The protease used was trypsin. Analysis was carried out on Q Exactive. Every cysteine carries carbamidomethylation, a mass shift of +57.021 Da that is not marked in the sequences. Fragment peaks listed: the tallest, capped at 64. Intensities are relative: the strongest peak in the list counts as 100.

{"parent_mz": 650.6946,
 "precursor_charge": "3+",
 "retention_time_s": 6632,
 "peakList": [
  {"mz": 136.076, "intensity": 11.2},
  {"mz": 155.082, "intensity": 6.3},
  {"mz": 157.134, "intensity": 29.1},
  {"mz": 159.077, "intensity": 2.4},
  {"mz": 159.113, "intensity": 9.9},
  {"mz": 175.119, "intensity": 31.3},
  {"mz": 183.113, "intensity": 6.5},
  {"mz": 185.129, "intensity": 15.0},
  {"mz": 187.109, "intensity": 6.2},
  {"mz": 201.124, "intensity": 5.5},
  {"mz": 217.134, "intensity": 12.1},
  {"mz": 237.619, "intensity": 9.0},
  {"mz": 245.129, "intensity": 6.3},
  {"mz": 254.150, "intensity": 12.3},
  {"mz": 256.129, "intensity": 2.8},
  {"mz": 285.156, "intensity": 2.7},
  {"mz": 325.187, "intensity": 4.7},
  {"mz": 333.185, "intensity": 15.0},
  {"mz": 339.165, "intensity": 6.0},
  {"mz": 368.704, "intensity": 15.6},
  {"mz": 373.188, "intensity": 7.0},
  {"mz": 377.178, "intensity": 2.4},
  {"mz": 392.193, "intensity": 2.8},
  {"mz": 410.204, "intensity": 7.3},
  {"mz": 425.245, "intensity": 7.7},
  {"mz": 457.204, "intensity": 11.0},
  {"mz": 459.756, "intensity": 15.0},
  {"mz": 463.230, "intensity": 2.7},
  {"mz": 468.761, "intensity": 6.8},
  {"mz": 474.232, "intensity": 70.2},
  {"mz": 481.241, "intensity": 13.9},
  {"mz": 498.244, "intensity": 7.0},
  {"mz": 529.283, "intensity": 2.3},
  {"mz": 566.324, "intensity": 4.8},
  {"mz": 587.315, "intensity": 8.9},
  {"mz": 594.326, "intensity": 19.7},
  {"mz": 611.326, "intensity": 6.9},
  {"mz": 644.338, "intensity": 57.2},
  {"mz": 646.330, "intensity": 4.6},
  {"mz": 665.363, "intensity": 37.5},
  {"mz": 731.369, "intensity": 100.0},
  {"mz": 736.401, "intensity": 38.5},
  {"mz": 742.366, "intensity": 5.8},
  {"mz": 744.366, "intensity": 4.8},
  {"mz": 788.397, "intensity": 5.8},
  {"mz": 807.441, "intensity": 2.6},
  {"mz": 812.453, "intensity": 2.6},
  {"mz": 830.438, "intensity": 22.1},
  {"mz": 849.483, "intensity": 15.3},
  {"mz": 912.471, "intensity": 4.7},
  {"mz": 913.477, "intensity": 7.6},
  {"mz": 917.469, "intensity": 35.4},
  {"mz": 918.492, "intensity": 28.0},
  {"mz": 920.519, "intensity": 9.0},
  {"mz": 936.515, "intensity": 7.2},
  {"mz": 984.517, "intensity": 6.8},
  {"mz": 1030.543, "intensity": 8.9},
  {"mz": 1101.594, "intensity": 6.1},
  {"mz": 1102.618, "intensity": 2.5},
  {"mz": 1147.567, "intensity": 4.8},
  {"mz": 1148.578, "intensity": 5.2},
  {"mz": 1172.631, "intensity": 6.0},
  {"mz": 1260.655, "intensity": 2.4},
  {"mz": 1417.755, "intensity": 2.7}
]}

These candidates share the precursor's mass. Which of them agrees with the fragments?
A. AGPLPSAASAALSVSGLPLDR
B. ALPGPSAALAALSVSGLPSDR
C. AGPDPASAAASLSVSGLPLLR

Pick B, ALPGPSAALAALSVSGLPSDR.

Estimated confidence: confident, 99%
Peak assignments: PG internal = 155.082; a2 = 157.134; SV-CO internal = 159.113; y1 = 175.119; LS-H2O internal = 183.113; b2 = 185.129; SV internal = 187.109; LS internal = 201.124; y4 2+ = 237.619; y5-H2O 2+ = 285.156; PGPS internal = 339.165; y3 = 377.178; PGPSA internal = 410.204; y4-NH3 = 457.204; y4 = 474.232; PGPSAA internal = 481.241; y5 = 587.315; b7 = 594.326; y6 = 644.338; b8 = 665.363; y7 = 731.369; y8 = 830.438; b10 = 849.483; y9 = 917.469; b11 = 920.519; y11 = 1101.594; b13-H2O = 1102.618; y12 = 1172.631
Probably co-isolated: GTPFQGVLYAGLMIEHGR, 3+, precursor 649.34. Ions: b2 = 159.077; b3 = 256.129; y4 = 498.244; y5 = 611.326; y6 = 742.366; y8 = 912.471